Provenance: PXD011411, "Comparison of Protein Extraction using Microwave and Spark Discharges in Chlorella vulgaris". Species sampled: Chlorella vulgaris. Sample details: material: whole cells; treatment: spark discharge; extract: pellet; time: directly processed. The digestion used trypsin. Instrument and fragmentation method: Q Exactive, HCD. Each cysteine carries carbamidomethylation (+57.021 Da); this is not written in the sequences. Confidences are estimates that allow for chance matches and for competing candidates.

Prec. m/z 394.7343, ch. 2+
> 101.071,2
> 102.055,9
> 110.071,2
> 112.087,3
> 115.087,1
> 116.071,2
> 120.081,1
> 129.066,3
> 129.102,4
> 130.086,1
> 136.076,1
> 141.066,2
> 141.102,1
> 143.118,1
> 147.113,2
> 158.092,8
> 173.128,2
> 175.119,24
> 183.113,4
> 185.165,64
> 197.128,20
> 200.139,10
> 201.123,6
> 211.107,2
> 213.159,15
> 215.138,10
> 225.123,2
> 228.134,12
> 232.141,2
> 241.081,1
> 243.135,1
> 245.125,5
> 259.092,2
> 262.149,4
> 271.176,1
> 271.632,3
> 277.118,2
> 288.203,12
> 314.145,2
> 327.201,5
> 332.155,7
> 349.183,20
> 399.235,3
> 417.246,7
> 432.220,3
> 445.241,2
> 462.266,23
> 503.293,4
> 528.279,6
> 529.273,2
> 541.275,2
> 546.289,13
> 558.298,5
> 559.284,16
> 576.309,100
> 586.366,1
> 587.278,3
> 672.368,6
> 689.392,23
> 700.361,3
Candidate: VLNLSSR
Estimated probability: 0.99
Calculated mass: 787.4552 Da
Precursor error: -1.5 ppm
Explained intensity: 72%
Cleavages seen: 6 of 6
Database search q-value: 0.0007
Source protein: Uncharacterized protein (D9Q98_002867, A0A9D4TUC4)
Residues the ladder does not order: none
Peak identities: 112.09 = Imm-R-NH3 | 158.09 = y1-NH3 | 173.13 = internal LS-CO | 175.12 = y1 | 183.11 = internal LS-H2O | 185.17 = a2 | 200.14 = internal LN-CO | 201.12 = internal LS | 213.16 = b2 | 228.13 = internal LN | 245.13 = y2-NH3 | 262.15 = y2 | 327.20 = b3 | 332.16 = y3-NH3 | 349.18 = y3 | 445.24 = y4-NH3 | 462.27 = y4 | 558.30 = y5-H2O | 559.28 = y5-NH3 | 576.31 = y5 | 672.37 = y6-NH3 | 689.39 = y6